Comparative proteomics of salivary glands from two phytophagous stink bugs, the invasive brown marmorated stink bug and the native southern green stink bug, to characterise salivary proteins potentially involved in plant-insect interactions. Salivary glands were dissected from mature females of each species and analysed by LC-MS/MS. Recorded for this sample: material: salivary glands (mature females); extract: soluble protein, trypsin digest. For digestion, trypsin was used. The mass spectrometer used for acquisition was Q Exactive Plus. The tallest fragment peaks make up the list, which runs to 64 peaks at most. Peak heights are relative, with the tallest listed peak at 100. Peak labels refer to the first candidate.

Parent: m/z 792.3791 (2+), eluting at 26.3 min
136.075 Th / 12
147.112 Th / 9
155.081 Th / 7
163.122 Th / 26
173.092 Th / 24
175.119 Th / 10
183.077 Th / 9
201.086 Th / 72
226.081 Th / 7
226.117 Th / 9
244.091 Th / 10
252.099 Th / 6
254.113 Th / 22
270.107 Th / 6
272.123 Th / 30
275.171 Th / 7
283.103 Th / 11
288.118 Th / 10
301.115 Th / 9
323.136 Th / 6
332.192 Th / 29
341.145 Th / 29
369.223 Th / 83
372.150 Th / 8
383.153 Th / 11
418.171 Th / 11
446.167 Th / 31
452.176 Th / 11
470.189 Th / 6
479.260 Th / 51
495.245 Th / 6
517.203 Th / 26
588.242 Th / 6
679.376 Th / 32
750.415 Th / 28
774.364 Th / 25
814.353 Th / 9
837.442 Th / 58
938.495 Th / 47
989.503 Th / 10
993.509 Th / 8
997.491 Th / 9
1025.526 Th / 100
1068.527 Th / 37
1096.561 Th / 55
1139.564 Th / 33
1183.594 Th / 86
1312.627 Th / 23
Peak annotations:
mz,ion
147.11,y1
275.17,y3
332.19,y4
479.26,y5
679.38,y7
750.42,y8
837.44,y9
938.50,y10
1025.53,y11
1096.56,y12
1183.59,y13
1312.63,y14
201.09,b2
272.12,b3
183.08,b2-H2O
254.11,b3-H2O
383.15,b4-H2O
470.19,b5-H2O
173.09,a2
270.11,AES-H2O internal
288.12,AES internal
Hits:
1. EAAESASTSASIFGGAK	99%
Chemical formula: C66H106N18O27
Explained intensity: 61%
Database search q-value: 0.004
Neutral mass: 1582.744 Da